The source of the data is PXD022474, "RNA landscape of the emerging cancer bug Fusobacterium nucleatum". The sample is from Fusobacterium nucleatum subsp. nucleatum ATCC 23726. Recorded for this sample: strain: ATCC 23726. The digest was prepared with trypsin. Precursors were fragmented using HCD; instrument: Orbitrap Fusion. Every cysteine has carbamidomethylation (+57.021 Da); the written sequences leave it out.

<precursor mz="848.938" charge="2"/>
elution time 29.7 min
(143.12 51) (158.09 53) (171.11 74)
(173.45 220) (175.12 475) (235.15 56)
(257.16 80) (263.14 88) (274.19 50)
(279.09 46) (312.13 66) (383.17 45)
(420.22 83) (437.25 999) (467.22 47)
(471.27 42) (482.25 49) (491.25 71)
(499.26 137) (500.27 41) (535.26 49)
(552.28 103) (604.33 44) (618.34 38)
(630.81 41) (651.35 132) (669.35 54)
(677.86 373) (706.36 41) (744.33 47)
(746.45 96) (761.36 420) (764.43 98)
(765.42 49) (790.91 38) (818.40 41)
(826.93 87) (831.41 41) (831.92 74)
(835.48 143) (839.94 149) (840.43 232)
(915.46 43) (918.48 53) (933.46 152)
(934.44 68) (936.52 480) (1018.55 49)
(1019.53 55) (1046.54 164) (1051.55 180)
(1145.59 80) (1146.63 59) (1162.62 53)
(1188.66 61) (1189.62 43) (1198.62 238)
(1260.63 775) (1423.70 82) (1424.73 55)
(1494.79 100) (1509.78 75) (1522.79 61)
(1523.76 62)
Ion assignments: 175.12 (y(1)), 274.19 (y(2)), 437.25 (y(3)), 552.28 (y(4)), 651.35 (y(5)), 764.43 (y(6)), 835.48 (y(7)), 936.52 (y(8)), 1051.55 (y(9)), 1198.62 (y(10)), 677.86 (y(11)^2+), 171.11 (b(2)), 499.26 (b(5)), 761.36 (b(7)), 933.46 (b(9)), 467.22 (b(9)^2+), 1046.54 (b(10)), 1145.59 (b(11)), 1260.63 (b(12)), 630.81 (b(12)^2+), 1423.70 (b(13)), 1522.79 (b(14)), 158.09 (y(1)-NH3), 257.16 (y(2)-NH3), 420.22 (y(3)-NH3), 535.26 (y(4)-NH3), 669.35 (y(11)-NH3^2+), 790.91 (y(14)-NH3^2+), 744.33 (b(7)-NH3), 915.46 (b(9)-H2O), 143.12 (a(2)), 471.27 (a(5)), 839.94 (p-H2O^2+), 840.43 (p-NH3^2+), 235.15 (int YV-CO), 263.14 (int YV), 491.25 (int IVDY)
Proposed peptides: {"VAGDRFDTAIVDYVR": "very high, 99%"}
Calculated mass: 1695.8580 Da
Matched intensity: 79%
Bonds covered: 12 of 14
Protein match: Cell shape-determining protein MreB (ppx, D5RDX3)
Position in protein: 193-207
Observed mass: 1695.861 Da